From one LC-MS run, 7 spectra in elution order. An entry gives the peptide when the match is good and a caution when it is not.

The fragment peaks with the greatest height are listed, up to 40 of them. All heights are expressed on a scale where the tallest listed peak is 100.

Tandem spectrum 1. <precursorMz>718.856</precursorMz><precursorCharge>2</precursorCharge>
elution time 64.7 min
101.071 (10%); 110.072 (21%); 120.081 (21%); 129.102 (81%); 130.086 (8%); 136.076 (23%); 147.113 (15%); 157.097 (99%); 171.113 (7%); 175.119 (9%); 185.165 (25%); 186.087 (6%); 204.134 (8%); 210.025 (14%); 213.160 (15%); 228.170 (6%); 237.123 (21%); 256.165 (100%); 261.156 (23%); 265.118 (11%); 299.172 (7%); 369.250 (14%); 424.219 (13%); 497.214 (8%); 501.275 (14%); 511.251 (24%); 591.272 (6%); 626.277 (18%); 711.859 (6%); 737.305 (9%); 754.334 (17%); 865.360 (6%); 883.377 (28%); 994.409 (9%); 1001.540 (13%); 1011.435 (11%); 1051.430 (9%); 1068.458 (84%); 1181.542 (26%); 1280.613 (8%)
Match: (+43.01)-IVLGQEQDSYGGK
P(correct): 99%
Neutral mass: 1435.697 Da
Order taken from the database: none
Matched peaks: 147.113 y1, 204.134 y2, 261.156 y3, 424.219 y4, 511.251 y5, 626.277 y6, 754.334 y7, 883.377 y8, 1011.435 y9, 1068.458 y10, 1181.542 y11, 591.272 y11²⁺, 1280.613 y12, 157.097 b1, 256.165 b2, 369.250 b3, 130.086 y1-NH3, 737.305 y7-NH3, 865.360 y8-H2O, 994.409 y9-NH3, 497.214 y9-H2O²⁺, 1051.430 y10-NH3, 129.102 a1, 228.170 a2, 171.113 internal LG, 185.165 internal VL-CO, 186.087 internal GQ, 213.160 internal VL, 299.172 internal LGQ, 101.071 imm Q, 136.076 imm Y

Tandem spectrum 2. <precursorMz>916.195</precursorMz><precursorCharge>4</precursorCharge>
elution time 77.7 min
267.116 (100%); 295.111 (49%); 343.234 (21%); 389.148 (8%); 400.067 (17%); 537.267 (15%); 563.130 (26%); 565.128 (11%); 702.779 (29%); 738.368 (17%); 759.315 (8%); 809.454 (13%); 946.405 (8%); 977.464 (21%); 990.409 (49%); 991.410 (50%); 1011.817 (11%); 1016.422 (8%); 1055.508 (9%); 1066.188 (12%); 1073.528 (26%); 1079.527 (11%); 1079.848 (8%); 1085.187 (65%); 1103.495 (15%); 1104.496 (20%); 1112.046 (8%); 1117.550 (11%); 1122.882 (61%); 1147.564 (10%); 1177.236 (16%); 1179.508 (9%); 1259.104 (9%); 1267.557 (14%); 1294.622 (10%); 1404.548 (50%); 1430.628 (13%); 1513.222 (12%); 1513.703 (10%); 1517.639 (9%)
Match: MYLGYEYVTAIRNLREGTC(+57.02)PEAPTDEC(+57.02)KPVK isolated at M+1
P(correct): 90%
Neutral mass: 3660.751 Da (M+1 peak)
Order taken from the database: E6-E21, P23-K28, P29-K31
Matched peaks: 343.234 y3, 1073.528 y9, 537.267 y9²⁺, 1011.817 y26³⁺, 1066.188 y27³⁺, 1085.187 y28³⁺, 1122.882 y29³⁺, 1177.236 y30³⁺, 295.111 b2, 1259.104 b21²⁺, 1294.622 b22²⁺, 1055.508 y9-H2O, 267.116 a2

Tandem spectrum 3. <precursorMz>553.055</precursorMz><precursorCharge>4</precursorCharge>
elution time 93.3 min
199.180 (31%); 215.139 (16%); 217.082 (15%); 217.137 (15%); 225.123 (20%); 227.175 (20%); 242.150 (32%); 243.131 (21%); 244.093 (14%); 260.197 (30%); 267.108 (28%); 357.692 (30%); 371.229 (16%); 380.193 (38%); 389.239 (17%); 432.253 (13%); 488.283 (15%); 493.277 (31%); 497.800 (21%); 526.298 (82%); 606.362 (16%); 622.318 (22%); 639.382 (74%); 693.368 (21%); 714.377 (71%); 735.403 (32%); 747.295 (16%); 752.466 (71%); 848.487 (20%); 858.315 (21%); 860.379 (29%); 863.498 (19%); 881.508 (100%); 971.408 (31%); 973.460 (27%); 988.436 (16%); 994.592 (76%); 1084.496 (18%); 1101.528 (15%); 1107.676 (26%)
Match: IQDEENKMLLLEILHEIK isolated at M+1
P(correct): 90%
Neutral mass: 2208.191 Da (M+1 peak)
Order taken from the database: I1-Q2, D3-M8, I17-K18
Matched peaks: 260.197 y2, 389.239 y3, 526.298 y4, 639.382 y5, 752.466 y6, 881.508 y7, 994.592 y8, 497.800 y8²⁺, 1107.676 y9, 242.150 b2, 988.436 b8, 1101.528 b9, 371.229 y3-H2O, 863.498 y7-H2O, 432.253 y7-H2O²⁺, 225.123 b2-NH3, 971.408 b8-NH3, 1084.496 b9-NH3, 199.180 internal LL-CO, 227.175 internal LL, 244.093 internal QD, 267.108 internal HE, 380.193 internal LHE, 493.277 internal EILH

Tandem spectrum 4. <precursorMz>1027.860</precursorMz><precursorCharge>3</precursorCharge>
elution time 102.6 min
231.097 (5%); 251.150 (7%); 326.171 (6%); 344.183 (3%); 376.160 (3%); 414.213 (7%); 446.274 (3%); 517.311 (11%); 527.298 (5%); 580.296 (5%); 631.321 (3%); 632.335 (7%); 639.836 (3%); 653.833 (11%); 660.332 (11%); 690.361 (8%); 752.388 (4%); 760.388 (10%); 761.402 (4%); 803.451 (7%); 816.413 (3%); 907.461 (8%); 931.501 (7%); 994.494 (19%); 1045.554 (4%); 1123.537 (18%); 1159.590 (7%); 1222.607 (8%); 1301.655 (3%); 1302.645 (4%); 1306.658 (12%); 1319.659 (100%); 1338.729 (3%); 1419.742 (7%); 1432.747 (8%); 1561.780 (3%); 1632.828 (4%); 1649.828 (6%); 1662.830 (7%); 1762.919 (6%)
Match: IHYLYLQNNFITELPVESFQN(+0.98)ATGLR
P(correct): 98%
Neutral mass: 3080.558 Da
Order taken from the database: I1-H2, T23-R26
Matched peaks: 446.274 y4, 517.311 y5, 632.335 y6, 760.388 y7, 907.461 y8, 994.494 y9, 1123.537 y10, 1222.607 y11, 1319.659 y12, 660.332 y12²⁺, 1432.747 y13, 1561.780 y14, 1662.830 y15, 251.150 b2, 414.213 b3, 527.298 b4, 690.361 b5, 803.451 b6, 931.501 b7, 1045.554 b8, 1159.590 b9, 580.296 b9²⁺, 1306.658 b10, 653.833 b10²⁺, 1419.742 b11, 1649.828 b13, 1762.919 b14, 1301.655 y12-H2O, 752.388 b12-NH3²⁺, 816.413 b13-H2O²⁺, 231.097 internal TE, 326.171 internal PVE, 344.183 internal ITE, 376.160 internal NNF

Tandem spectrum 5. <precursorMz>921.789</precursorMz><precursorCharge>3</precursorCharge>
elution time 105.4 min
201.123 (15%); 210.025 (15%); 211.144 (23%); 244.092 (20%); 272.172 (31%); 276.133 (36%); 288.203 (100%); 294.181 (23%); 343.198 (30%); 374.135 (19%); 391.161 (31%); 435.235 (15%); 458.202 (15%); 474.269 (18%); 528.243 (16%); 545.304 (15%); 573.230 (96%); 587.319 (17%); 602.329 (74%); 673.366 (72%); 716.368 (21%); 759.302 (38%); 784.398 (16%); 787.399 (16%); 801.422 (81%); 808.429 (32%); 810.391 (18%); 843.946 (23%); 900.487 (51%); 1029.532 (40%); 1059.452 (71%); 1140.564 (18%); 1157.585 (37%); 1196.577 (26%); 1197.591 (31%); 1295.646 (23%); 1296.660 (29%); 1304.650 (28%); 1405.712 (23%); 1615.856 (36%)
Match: QAFQDWSNVAPLTFQEVQAGAADIR isolated at M+1
P(correct): 75%
Also possible: Q(+0.98)AFQDWSNVAPLTFQEVQAGAADIR, probability 5%
The extra dalton could be deamidation or an isotope peak.
Neutral mass: 2762.345 Da (M+1 peak)
Matched peaks for the first candidate: 288.203 y2, 474.269 y4, 545.304 y5, 602.329 y6, 673.366 y7, 801.422 y8, 900.487 y9, 1029.532 y10, 1157.585 y11, 1304.650 y12, 1405.712 y13, 1615.856 y15, 808.429 y15²⁺, 843.946 y16²⁺, 784.398 y8-NH3, 1140.564 y11-NH3, 458.202 b4-NH3, 573.230 b5-NH3, 759.302 b6-NH3, 1059.452 b9-NH3, 211.144 internal PL, 244.092 internal QD, 276.133 internal FQ, 391.161 internal FQD, 587.319 internal PLTFQ

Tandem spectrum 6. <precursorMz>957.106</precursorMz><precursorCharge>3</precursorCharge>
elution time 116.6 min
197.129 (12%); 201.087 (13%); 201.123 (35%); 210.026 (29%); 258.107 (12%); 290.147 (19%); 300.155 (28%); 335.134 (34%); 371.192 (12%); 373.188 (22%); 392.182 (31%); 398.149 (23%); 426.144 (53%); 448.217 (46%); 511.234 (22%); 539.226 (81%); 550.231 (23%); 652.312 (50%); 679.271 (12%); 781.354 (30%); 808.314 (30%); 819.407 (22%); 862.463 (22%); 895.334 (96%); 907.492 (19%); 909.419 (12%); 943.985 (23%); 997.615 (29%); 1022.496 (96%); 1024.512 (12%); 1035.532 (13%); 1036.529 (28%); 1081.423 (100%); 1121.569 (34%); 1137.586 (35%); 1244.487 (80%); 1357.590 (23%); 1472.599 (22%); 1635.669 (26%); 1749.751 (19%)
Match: (-17.03)-QPGC(+57.02)LLEQLVLYDIYWSEEMEDR
P(correct): 99%
Neutral mass: 2868.296 Da
Order taken from the database: Q1-C4, D13-I14, M20-E21, D22-R23
Matched peaks: 290.147 y2, 550.231 y4, 679.271 y5, 808.314 y6, 895.334 y7, 1081.423 y8, 1244.487 y9, 1472.599 y11, 1635.669 y12, 426.144 b4, 539.226 b5, 652.312 b6, 781.354 b7, 909.419 b8, 1022.496 b9, 1121.569 b10, 398.149 a4, 511.234 a5, 258.107 internal EQ, 371.192 internal LEQ, 392.182 internal LYD

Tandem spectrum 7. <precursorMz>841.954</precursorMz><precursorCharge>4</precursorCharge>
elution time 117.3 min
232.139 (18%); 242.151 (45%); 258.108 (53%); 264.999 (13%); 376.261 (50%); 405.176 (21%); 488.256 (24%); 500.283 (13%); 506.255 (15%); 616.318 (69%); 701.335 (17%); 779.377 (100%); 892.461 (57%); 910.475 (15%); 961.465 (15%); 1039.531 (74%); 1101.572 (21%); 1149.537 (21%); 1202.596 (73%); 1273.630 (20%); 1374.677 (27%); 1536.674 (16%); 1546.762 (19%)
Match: GALYTGFSILVTLLLAGQATTAYFLYQQQGR
P(correct): 90%
Neutral mass: 3363.787 Da
Order taken from the database: G1-L3, Y4-T5, G6-Q18, A19-T20, G30-R31
Matched peaks: 232.139 y2, 488.256 y4, 616.318 y5, 779.377 y6, 892.461 y7, 1039.531 y8, 1202.596 y9, 1273.630 y10, 1374.677 y11, 1546.762 y13, 242.151 b3, 506.255 b5

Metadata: Sample organism: Homo sapiens. Sample conditions: material: lung tissue; clinical group: lung adenocarcinoma tumor; method: nanoLC-MS/MS, Q Exactive Plus, data-dependent, label-free. The protein sample was treated with trypsin for digestion. Fragmentation by HCD.